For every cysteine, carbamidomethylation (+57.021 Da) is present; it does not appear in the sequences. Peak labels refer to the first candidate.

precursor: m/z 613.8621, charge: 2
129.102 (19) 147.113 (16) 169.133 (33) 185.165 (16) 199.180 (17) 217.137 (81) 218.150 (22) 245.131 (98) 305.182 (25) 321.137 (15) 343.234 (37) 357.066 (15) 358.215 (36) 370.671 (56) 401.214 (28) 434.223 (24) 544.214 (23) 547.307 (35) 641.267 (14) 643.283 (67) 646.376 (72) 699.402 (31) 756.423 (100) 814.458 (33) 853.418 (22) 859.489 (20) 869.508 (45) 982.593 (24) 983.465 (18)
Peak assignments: 129.10 = y1-H2O+; 147.11 = y1+; 217.14 = a2+; 245.13 = b2+; 343.23 = y3+; 358.22 = b3+; 699.40 = y7+; 756.42 = y8+; 869.51 = y9+; 982.59 = y10+
Best match: IMLLGPTSAPVK (prob. 0.70) / LMLLGPTSAPVK (prob. 0.30)
I/L variants: identical fragment masses.
Measured neutral mass: 1225.710 Da
Another precursor seems to contribute: GYHADVPLENVVIESAK (3+, m/z 614.32): 218.15 = y2+; 305.18 = y3+; 434.22 = y4+; 544.21 = b5+; 547.31 = y5+; 643.28 = b6+; 646.38 = y6+; 853.42 = b8+; 859.49 = y8+

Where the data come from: The sample: material: biological traces on historical clothing; extract: SDS-PAGE single band, trypsin digest. Peptides were produced with trypsin as the protease. These spectra were measured on Orbitrap Astral.